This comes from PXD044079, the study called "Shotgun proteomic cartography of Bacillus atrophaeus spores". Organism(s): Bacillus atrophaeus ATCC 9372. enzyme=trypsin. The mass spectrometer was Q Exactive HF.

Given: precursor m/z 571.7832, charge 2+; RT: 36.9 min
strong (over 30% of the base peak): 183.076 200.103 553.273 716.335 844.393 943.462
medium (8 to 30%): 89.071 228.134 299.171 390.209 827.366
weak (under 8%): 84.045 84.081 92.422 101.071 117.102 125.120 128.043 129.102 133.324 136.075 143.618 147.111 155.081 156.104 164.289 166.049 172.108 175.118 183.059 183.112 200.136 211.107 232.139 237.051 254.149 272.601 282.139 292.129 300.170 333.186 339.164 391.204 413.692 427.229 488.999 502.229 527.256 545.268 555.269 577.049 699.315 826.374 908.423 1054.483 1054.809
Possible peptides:
* AQVQYYGTGR - 0.99
Mods: none | Calculated monoisotopic mass: 1141.5516 Da | Error: +0.2 ppm | Matched intensity: 80% | Source protein: Small ribosomal subunit protein uS9 (rpsI, A0ABM5M3Q0) | Location: 2-11 | Order not fixed by the main ion series: A1-Q2
Annotation: b2 200.10, y6 716.34, y8 943.46, y7 844.39, b2-NH3 183.08, y5 553.27, y4 390.21, b3 299.17, internal QV 228.13, y7-NH3 827.37, y9-H2O^2+ 527.26, y1 175.12, a2 172.11, immonium Y 136.08, immonium Q 101.07, y7-H2O^2+ 413.69, y2 232.14, y3 333.19, immonium Q-NH3 84.05, b4 427.23, y6-NH3 699.32, internal QY 292.13